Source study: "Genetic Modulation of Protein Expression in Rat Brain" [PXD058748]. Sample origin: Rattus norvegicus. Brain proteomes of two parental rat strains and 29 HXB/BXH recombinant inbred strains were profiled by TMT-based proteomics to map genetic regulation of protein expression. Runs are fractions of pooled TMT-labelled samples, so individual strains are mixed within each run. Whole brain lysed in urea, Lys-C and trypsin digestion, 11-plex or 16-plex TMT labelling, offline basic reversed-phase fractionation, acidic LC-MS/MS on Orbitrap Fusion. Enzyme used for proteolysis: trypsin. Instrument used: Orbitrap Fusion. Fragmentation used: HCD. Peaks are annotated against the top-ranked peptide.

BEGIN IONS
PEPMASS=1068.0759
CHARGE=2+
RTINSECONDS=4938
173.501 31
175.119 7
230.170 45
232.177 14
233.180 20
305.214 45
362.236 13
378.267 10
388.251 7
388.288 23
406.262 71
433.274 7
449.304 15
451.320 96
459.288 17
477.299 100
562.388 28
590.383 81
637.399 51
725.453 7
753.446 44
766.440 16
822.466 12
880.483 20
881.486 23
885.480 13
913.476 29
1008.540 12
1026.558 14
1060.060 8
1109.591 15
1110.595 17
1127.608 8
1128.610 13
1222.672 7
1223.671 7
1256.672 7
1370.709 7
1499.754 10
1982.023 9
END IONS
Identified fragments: y1 451.320; y2 637.399; y3 766.440; y4 880.483; y5 1008.540; y6 1109.591; y7 1222.672; b1 406.262; b2 477.299; b3 590.383; b4 753.446; b5 913.476; b6 1026.558; b7 1127.608; b2-H2O 459.288; a1 378.267; a2 449.304; a3 562.388; a4 725.453; a5 885.480; intact tag 305.214; y6 iso1 1110.595; y7 iso1 1223.671
Peptide call: [TMTpro]-TAIYC[Carbamidomethyl]LTQNEWK[TMTpro]
ID confidence: 99%
Alternatives: none
Calculated mass: 2134.1378 Da | Precursor mass error: -0.3 ppm | Share of listed intensity explained: 74% | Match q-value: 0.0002 | Protein match: DCN1-like protein (Dcun1d2, A0A0U1RRP2) | Location: 25-36 | Organism: Rattus norvegicus